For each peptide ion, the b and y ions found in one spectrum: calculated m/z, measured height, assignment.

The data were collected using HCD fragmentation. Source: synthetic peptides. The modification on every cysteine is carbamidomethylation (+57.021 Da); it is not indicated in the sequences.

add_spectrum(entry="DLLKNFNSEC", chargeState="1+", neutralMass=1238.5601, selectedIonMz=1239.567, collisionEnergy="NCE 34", moz=[179.048, 229.118, 308.091, 342.202, 395.123, 470.297, 509.166, 584.340, 656.234, 731.409, 770.277, 845.452, 898.372, 932.484, 1011.456, 1061.526, 1124.541], rel_int=[19, 100, 8, 45, 10, 13, 9, 74, 6, 37, 7, 10, 32, 4, 9, 5, 4], assignment=["y1", "b2", "y2", "b3", "y3", "b4", "y4", "b5", "y5", "b6", "y6", "b7", "y7", "b8", "y8", "b9", "y9"])

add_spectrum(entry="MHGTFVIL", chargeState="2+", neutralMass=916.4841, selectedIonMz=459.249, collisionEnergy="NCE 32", moz=[132.102, 245.186, 269.107, 326.128, 427.176, 574.244, 673.313, 786.397], rel_int=[76, 54, 36, 11, 17, 53, 100, 11], assignment=["y1", "y2", "b2", "b3", "b4", "b5", "b6", "b7"])

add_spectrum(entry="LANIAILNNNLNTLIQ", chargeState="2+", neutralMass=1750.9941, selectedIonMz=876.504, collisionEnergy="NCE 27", moz=[147.076, 185.128, 260.160, 299.171, 373.245, 412.255, 474.292, 483.293, 596.377, 709.461, 823.504, 937.547, 1051.589, 1156.632, 1164.674, 1278.716, 1379.764, 1492.848], rel_int=[100, 5, 91, 39, 8, 25, 4, 55, 56, 23, 8, 7, 8, 9, 18, 4, 20, 14], assignment=["y1", "b2", "y2", "b3", "y3", "b4", "y4", "b5", "b6", "b7", "b8", "b9", "b10", "y10", "b11", "b12", "b13", "b14"])

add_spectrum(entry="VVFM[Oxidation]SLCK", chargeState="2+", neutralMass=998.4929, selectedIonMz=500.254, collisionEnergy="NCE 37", moz=[147.113, 199.144, 307.143, 346.213, 401.185, 420.228, 507.260, 654.295, 801.363, 900.432], rel_int=[12, 38, 100, 2, 5, 22, 58, 32, 46, 8], assignment=["y1", "b2", "y2", "b3", "y6²⁺", "y3", "y4", "y5", "y6", "y7"])

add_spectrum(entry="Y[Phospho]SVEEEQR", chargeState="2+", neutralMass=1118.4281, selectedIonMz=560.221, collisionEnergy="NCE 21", moz=[175.119, 303.178, 331.069, 395.190, 430.137, 432.220, 438.707, 559.180, 561.263, 688.223, 690.305, 789.374, 817.265, 876.406, 945.324], rel_int=[13, 15, 22, 14, 14, 29, 3, 28, 59, 11, 100, 37, 5, 10, 7], assignment=["y1", "y2", "b2", "y6²⁺", "b3", "y3", "y7²⁺", "b4", "y4", "b5", "y5", "y6", "b6", "y7", "b7"])

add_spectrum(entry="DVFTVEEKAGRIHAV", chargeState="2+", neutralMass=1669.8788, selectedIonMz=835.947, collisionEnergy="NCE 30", moz=[118.086, 215.103, 326.182, 362.171, 439.266, 463.219, 555.307, 562.287, 604.841, 616.817, 652.389, 655.365, 723.426, 728.899, 741.889, 777.407, 778.433, 851.521, 980.564, 1019.504, 1109.606, 1208.675, 1232.627, 1309.722], rel_int=[8, 84, 49, 46, 11, 44, 15, 13, 19, 9, 49, 45, 75, 92, 59, 66, 21, 64, 60, 11, 100, 33, 11, 33], assignment=["y1", "b2", "y3", "b3", "y4", "b4", "y10²⁺", "b5", "y11²⁺", "b11²⁺", "y6", "y12²⁺", "y7", "y13²⁺", "b13²⁺", "b14²⁺", "y14²⁺", "y8", "y9", "b9", "y10", "y11", "b11", "y12"])

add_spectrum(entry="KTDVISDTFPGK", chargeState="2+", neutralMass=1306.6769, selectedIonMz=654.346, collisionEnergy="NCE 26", moz=[147.113, 204.134, 230.150, 301.187, 345.177, 444.245, 448.255, 549.303, 557.329, 644.361, 664.330, 751.362, 759.388, 860.436, 864.446, 963.515, 1007.504, 1078.542, 1161.579, 1179.589], rel_int=[8, 7, 11, 100, 13, 14, 9, 26, 16, 3, 7, 33, 21, 8, 36, 17, 50, 30, 10, 47], assignment=["y1", "y2", "b2", "y3", "b3", "b4", "y4", "y5", "b5", "b6", "y6", "y7", "b7", "b8", "y8", "y9", "b9", "y10", "b11", "y11"])

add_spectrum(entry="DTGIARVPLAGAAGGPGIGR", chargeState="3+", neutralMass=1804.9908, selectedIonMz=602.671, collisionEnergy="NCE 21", moz=[217.082, 250.153, 274.103, 342.693, 378.212, 387.187, 406.722, 442.241, 497.788, 499.299, 526.298, 547.309, 556.320, 561.817, 597.336, 613.342, 625.846, 654.357, 684.379, 710.413, 713.394, 795.465, 812.437, 923.531, 994.568, 1051.589, 1122.627, 1307.707], rel_int=[2, 11, 3, 13, 4, 4, 4, 4, 15, 31, 33, 10, 28, 100, 68, 96, 27, 25, 31, 19, 5, 19, 10, 4, 8, 8, 8, 3], assignment=["b2", "y5²⁺", "b3", "y8²⁺", "y9²⁺", "b4", "y10²⁺", "y11²⁺", "b10²⁺", "y5", "b11²⁺", "y13²⁺", "y6", "b12²⁺", "b13²⁺", "y7", "b14²⁺", "b15²⁺", "y8", "y16²⁺", "b7", "y18²⁺", "y10", "b9", "b10", "b11", "b12", "b15"])

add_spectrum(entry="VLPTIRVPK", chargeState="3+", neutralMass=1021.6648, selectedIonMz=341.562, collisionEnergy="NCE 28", moz=[147.113, 213.160, 244.166, 343.234, 357.237, 405.763, 462.305, 499.335, 612.419, 713.467, 810.520], rel_int=[3, 15, 17, 3, 8, 100, 3, 9, 38, 81, 4], assignment=["y1", "b2", "y2", "y3", "y6²⁺", "y7²⁺", "y8²⁺", "y4", "y5", "y6", "y7"])

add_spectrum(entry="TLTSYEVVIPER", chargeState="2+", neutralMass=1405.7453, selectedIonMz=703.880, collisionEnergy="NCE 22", moz=[175.119, 215.139, 316.187, 401.214, 403.219, 502.774, 514.298, 566.282, 596.814, 613.367, 712.435, 794.393, 841.478, 893.461, 1004.541, 1006.546, 1091.573, 1192.621], rel_int=[2, 36, 15, 100, 5, 5, 57, 3, 22, 49, 36, 12, 51, 20, 26, 16, 30, 63], assignment=["y1", "b2", "b3", "y3", "b4", "y8²⁺", "y4", "b5", "y10²⁺", "y5", "y6", "b7", "y7", "b8", "y8", "b9", "y9", "y10"])

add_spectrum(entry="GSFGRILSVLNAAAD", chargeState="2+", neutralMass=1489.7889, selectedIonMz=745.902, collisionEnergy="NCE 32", moz=[134.045, 145.061, 205.082, 276.119, 347.156, 409.730, 459.264, 461.199, 505.252, 515.806, 572.827, 574.283, 600.341, 608.346, 618.336, 643.864, 679.383, 731.420, 818.452, 917.520, 986.552, 1030.604, 1144.647, 1199.674, 1215.684, 1286.722], rel_int=[13, 2, 39, 12, 6, 5, 22, 3, 13, 19, 26, 4, 3, 100, 12, 7, 1, 52, 26, 85, 2, 61, 35, 3, 21, 15], assignment=["y1", "b2", "y2", "y3", "y4", "b8²⁺", "b9²⁺", "y5", "b5", "b10²⁺", "b11²⁺", "y6", "y12²⁺", "b12²⁺", "b6", "b13²⁺", "b14²⁺", "b7", "b8", "b9", "y10", "b10", "b11", "y12", "b12", "b13"])